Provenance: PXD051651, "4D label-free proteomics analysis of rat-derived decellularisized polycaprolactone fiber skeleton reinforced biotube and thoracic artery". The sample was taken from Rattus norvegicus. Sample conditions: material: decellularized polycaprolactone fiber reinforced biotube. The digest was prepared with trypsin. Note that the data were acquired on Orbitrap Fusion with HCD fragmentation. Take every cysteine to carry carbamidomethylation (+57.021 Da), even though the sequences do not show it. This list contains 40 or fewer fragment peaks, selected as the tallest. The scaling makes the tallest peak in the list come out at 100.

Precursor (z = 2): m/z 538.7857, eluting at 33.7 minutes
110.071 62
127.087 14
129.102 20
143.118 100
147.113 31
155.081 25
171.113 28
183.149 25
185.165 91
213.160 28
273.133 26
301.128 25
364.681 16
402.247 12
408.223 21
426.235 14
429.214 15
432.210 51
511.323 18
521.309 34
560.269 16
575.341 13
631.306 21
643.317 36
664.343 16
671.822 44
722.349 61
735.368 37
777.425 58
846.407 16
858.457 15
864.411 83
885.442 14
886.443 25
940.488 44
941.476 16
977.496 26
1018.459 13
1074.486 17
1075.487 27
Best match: VLECLDTVK (confidence 99%)
Modifications: only the fixed ones
Monoisotopic mass: 1075.5583 Da
Explained intensity: 28%
Bonds covered: 5 of 8
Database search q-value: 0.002
Species: Rattus norvegicus
Identified fragments: 185.165 = a2, 864.411 = y7, 735.368 = y6, 147.113 = y1, 213.160 = b2, 977.496 = y8, 129.102 = y1-H2O, 846.407 = y7-H2O, 575.341 = y5